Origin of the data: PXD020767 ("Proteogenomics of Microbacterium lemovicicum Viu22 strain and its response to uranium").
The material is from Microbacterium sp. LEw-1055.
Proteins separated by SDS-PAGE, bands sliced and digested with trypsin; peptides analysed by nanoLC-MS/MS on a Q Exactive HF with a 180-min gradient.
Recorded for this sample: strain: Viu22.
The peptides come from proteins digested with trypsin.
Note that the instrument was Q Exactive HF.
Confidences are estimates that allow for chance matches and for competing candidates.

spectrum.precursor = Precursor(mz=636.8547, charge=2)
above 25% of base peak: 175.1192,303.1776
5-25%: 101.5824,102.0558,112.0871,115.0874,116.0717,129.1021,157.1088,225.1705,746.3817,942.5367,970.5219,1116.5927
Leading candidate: RITGVSVQEQR, 90%
Formula: C52H93N19O18; Precursor error: +0.2 ppm; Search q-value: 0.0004; Precursor neutral mass: 1271.695 Da
Marked peaks: [(175.1192, "y1"), (303.1776, "y2"), (746.3817, "y6"), (1116.5927, "y10"), (970.5219, "b9"), (157.1088, "y1-H2O"), (942.5367, "a9"), (102.0558, "imm E"), (112.0871, "imm R-NH3")]